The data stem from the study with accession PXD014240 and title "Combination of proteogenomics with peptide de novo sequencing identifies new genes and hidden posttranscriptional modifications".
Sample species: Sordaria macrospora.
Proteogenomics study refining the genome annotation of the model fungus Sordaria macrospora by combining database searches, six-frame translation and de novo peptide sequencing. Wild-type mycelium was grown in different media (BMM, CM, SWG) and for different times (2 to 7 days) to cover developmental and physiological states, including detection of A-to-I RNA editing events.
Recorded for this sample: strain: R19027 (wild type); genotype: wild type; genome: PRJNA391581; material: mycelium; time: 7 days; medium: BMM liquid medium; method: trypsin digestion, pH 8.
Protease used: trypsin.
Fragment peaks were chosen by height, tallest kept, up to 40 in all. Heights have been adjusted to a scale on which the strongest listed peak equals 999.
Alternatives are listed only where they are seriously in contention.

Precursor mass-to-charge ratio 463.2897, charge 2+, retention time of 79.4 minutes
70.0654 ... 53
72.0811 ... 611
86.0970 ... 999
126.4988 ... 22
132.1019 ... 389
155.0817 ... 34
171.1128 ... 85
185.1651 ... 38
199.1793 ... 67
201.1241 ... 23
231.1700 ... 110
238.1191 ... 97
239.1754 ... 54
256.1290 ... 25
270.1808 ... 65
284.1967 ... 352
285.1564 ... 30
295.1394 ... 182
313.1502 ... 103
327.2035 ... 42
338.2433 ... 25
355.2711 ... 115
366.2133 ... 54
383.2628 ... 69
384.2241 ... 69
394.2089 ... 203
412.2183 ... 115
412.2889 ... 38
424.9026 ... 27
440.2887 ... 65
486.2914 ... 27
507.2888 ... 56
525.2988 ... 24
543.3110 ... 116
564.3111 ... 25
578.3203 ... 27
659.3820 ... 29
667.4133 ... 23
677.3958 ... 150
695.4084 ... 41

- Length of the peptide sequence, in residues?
  The peptide is 10 residues long.

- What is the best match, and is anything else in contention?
  LGLVGPGTVL 0.99

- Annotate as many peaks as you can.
  132.1019: y1, 231.1700: y2, 486.2914: y5, 543.3110: y6, 171.1128: b2, 284.1967: b3, 383.2628: b4, 440.2887: b5, 695.4084: b8, 525.2988: y6-H2O, 677.3958: b8-H2O, 355.2711: a4, 412.2889: a5, 667.4133: a8, 155.0817: int(GP), 201.1241: int(TV), 238.1191: int(PGT-H2O), 256.1290: int(PGT), 270.1808: int(GLV), 313.1502: int(GPGT), 327.2035: int(GLVG), 70.0654: Imm-P, 72.0811: Imm-V, 86.0970: Imm-L/I